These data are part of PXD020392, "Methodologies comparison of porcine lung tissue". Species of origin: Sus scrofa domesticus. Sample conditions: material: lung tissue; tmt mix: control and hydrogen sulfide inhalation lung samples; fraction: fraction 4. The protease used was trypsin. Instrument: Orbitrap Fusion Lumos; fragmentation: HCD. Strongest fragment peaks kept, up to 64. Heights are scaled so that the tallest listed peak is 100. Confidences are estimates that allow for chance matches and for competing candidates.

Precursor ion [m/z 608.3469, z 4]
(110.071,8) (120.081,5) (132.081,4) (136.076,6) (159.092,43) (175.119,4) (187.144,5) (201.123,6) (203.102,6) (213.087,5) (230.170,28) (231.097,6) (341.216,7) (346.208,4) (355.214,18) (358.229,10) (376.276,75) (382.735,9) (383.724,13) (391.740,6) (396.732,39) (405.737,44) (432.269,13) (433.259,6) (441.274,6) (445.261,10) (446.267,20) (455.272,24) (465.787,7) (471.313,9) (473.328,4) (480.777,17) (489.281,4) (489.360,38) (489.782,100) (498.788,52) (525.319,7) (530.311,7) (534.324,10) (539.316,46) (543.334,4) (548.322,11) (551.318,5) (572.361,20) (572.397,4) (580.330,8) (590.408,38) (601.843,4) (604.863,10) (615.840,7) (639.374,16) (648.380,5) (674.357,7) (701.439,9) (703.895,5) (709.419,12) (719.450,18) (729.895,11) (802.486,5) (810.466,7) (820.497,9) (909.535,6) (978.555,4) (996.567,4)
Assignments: [(110.071, "immonium H"), (159.092, "immonium W"), (201.123, "int. TV"), (203.102, "int. TE-CO"), (213.087, "int. TE-H2O"), (230.170, "intact tag"), (231.097, "int. TE"), (346.208, "b4-H2O++"), (355.214, "b4++"), (358.229, "b1+"), (376.276, "y1+"), (396.732, "b5-H2O++"), (405.737, "b5++"), (446.267, "b6-H2O++"), (455.272, "b6++"), (471.313, "b2+"), (489.360, "y2+"), (489.782, "b7-H2O++"), (498.788, "b7++"), (539.316, "b8-H2O++"), (548.322, "b8++"), (572.361, "b3+"), (572.397, "y3-H2O+"), (590.408, "y3+"), (604.863, "b9++"), (639.374, "b10-H2O++"), (648.380, "b10++"), (701.439, "y4-H2O+"), (703.895, "b11-H2O++"), (709.419, "b4+"), (719.450, "y4+"), (802.486, "y5-H2O+"), (810.466, "b5+"), (820.497, "y5+"), (909.535, "b6+"), (978.555, "b7-H2O+"), (996.567, "b7+")]
Sequence: [+229.1629]-QITHTVSVLSEWTETLK[+229.1629]
Confidence: confident, 99%
Alternative assignments: n/a
Calculated mass: 2429.3572 Da; Precursor mass error: +0.5 ppm; Matched intensity: 80%; Precursor neutral mass: 2429.358 Da